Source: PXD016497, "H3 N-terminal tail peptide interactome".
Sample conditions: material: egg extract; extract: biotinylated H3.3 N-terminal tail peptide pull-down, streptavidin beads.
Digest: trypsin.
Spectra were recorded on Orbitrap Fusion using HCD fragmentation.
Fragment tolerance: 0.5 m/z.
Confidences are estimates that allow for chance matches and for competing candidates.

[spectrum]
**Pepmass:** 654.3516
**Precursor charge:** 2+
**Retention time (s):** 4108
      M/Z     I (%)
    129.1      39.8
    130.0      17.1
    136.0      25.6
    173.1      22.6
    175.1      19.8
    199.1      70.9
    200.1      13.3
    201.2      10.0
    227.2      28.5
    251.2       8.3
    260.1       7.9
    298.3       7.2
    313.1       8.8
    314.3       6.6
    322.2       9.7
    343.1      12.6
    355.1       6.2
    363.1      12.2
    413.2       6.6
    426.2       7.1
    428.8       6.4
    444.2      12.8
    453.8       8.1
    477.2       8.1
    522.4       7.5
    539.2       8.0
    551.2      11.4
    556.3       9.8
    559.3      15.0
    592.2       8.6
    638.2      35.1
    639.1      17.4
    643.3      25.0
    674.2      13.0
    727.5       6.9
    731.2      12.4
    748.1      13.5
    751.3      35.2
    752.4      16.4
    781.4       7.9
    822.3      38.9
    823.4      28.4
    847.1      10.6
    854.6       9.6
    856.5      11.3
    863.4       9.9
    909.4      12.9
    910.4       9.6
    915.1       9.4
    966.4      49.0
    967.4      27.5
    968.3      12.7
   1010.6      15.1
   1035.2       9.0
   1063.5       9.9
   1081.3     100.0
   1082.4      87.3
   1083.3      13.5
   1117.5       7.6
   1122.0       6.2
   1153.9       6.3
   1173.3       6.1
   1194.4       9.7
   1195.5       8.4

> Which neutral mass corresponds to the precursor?
That works out to 1306.689 Da: (m/z − 1.00728) × 2.

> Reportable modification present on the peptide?
No, nothing to report.

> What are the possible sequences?
  LLDGSALSQTFR | 0.99

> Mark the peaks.
175.1 = y1 | 322.2 = y2 | 551.2 = y4 | 638.2 = y5 | 751.3 = y6 | 822.3 = y7 | 909.4 = y8 | 966.4 = y9 | 1081.3 = y10 | 1194.4 = y11 | 227.2 = b2 | 1063.5 = y10-H2O | 539.2 = b6-H2O | 199.1 = a2 | 639.1 = y5 isotope | 752.4 = y6 isotope | 910.4 = y8 isotope | 967.4 = y9 isotope | 1082.4 = y10 isotope | 1195.5 = y11 isotope

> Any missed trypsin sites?
None were missed.

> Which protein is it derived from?
UBX domain-containing protein 1-A (ubxn1-a, Q6IP50), residues 225 to 236; number of other genes with the same peptide: 2.

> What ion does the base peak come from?
m/z 1081.3, ion y10, the last 10 residues (DGSALSQTFR), charge 1+.